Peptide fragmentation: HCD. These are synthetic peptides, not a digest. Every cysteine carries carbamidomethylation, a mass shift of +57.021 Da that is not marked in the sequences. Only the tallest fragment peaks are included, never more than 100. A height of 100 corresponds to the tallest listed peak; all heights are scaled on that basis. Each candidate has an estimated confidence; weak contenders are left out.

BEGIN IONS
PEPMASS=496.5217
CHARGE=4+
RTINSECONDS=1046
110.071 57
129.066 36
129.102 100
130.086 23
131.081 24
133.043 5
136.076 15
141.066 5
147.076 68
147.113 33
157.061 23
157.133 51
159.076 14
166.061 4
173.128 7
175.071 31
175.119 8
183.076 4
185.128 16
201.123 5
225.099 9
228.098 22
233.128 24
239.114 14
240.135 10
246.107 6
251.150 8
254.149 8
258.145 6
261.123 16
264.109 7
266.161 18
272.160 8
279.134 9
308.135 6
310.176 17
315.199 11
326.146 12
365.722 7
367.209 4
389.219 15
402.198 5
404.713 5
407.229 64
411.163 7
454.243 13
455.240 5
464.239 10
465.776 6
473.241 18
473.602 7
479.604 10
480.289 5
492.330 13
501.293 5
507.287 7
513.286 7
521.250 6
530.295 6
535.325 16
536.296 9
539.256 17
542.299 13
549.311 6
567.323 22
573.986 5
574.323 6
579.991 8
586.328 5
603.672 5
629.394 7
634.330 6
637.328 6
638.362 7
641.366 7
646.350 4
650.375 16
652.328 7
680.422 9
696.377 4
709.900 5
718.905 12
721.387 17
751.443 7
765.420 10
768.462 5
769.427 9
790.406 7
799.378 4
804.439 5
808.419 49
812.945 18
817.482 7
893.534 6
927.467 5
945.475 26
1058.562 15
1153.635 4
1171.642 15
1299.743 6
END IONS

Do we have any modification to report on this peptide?
Nope.

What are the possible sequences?
SSALSTHKIIHSGEKPYK (prob. 99%)

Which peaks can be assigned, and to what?
110.07 (Imm-H) | 129.10 (y1-H2O) | 130.09 (y1-NH3) | 131.08 (internal SA-CO) | 136.08 (Imm-Y) | 141.07 (internal SA-H2O) | 147.08 (a2) | 147.11 (y1) | 157.06 (b2-H2O) | 157.13 (internal AL-CO) | 159.08 (internal SA) | 173.13 (internal LS-CO) | 175.07 (b2) | 185.13 (internal AL) | 201.12 (internal LS) | 225.10 (internal HS) | 228.10 (b3-H2O) | 233.13 (internal PY-CO) | 239.11 (internal TH) | 240.14 (internal EK-H2O) | 246.11 (b3) | 251.15 (internal IH) | 254.15 (internal SAL-H2O) | 258.15 (internal EK) | 261.12 (internal PY) | 266.16 (internal HK) | 272.16 (internal SAL) | 308.14 (internal STH-H2O) | 310.18 (y2) | 326.15 (internal STH) | 367.21 (internal THK) | 389.22 (y3-H2O) | 402.20 (internal SGEK) | 404.71 (y7++) | 407.23 (y3) | 411.16 (internal HSGE) | 454.24 (internal STHK) | 464.24 (y8-H2O++) | 473.24 (y8++) | 479.60 (y12+++) | 492.33 (internal HKII) | 513.29 (y13+++) | 535.33 (y4) | 542.30 (y14+++) | 579.99 (y15+++) | 586.33 (y10++) | 603.67 (y16+++) | 641.37 (y11-H2O++) | 646.35 (y5-H2O) | 650.38 (y11++) | 709.90 (y12-H2O++) | 718.91 (y12++) | 721.39 (y6) | 769.43 (y13++) | 790.41 (y7-H2O) | 808.42 (y7) | 812.95 (y14++) | 927.47 (y8-H2O) | 945.48 (y8) | 1058.56 (y9) | 1153.64 (y10-H2O) | 1171.64 (y10) | 1299.74 (y11)